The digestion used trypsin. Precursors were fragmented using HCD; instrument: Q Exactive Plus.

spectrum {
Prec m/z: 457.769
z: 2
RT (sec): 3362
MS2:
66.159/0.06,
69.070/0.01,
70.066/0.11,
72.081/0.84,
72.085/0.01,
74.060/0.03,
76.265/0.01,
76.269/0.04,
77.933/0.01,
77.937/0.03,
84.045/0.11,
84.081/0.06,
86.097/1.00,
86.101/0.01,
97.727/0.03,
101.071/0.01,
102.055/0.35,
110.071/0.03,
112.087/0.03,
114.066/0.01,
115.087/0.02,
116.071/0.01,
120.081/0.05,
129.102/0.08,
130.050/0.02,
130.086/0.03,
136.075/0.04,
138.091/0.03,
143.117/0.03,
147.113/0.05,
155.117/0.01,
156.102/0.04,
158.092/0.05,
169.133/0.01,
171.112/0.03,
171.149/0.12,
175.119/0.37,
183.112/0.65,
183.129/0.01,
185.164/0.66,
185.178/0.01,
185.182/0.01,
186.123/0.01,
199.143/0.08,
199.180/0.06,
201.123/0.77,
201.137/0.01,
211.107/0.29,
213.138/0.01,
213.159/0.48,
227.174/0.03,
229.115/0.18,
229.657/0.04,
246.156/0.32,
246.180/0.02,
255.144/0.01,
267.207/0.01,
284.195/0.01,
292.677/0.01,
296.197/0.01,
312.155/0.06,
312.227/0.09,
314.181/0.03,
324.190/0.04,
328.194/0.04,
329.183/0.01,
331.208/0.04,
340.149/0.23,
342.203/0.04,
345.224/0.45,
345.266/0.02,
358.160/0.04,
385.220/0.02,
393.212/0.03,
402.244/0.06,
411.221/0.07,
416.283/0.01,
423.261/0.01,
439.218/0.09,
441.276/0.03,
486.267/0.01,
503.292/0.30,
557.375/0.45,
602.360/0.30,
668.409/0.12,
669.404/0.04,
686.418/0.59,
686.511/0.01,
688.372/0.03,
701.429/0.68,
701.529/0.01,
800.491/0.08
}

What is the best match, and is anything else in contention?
{"EVEVLVAR": "high, 99%"}

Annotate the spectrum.
175.119 [y1] | 246.156 [y2] | 345.224 [y3] | 229.657 [y4^2] | 557.375 [y5] | 686.418 [y6] | 229.115 [b2] | 358.160 [b3] | 158.092 [y1-17] | 328.194 [y3-17] | 441.276 [y4-17] | 668.409 [y6-18] | 211.107 [b2-18] | 340.149 [b3-18] | 439.218 [b4-18] | 102.055 [a1] | 201.123 [a2] | 143.117 [internal VA-28] | 171.112 [internal VA] | 185.164 [internal VL-28] | 213.159 [internal VL] | 284.195 [internal LVA] | 312.227 [internal VLV] | 324.190 [internal EVL-18] | 342.203 [internal EVL] | 72.081 [imm. V] | 84.045 [imm. E-18] | 86.097 [imm. L/I] | 112.087 [imm. R-17]

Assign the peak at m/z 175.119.
The peak at m/z 175.119 is assigned to y1, which represents the last residue (R), charge 1+.

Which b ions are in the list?
b2 and b3.